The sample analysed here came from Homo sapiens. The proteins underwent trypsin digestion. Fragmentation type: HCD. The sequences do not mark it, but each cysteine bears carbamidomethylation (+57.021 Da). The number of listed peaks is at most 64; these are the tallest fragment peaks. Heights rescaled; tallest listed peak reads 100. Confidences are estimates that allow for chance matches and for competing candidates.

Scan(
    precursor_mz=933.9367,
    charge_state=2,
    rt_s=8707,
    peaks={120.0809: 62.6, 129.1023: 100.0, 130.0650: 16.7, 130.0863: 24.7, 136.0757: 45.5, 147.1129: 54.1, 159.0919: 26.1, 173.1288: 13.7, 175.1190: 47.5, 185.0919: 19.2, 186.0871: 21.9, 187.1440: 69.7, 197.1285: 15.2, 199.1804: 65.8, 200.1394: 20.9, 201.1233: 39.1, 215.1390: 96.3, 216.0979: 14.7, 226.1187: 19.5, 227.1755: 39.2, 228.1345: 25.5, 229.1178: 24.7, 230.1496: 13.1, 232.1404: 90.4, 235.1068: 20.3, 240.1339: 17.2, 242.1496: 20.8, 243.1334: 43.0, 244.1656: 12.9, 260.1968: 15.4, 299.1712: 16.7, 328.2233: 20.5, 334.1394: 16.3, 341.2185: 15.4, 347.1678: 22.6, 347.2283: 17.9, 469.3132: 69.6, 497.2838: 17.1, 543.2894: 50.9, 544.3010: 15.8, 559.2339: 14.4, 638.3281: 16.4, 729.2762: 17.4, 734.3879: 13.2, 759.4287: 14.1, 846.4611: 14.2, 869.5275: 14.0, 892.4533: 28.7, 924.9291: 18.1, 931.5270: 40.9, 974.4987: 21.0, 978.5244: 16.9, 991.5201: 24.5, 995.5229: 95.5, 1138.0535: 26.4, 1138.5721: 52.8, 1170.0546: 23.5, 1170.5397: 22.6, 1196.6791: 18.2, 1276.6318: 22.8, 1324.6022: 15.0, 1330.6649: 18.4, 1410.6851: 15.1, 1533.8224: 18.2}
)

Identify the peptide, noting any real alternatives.
EEDAFHFVSYVPVN[Deamidated]GR
Confidence: very strong

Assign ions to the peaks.
120.0809	Imm-F
136.0757	Imm-Y
175.1190	y1+
232.1404	y2+
334.1394	int(DAF)
347.1678	y3+
543.2894	y5+
638.3281	y11++
892.4533	y8+
924.9291	prec-H2O++
974.4987	y9-NH3+
991.5201	y9+

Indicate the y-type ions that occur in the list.
y1, y2, y3, y5, y8, y9 and y11.

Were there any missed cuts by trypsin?
No missed sites.

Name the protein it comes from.
Ubiquitin carboxyl-terminal hydrolase isozyme L5 (UCHL5, Q9Y5K5), residues 159 to 174.

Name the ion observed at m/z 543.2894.
m/z 543.2894 corresponds to y5+, i.e. the last 5 residues (PVNGR), charge 1+.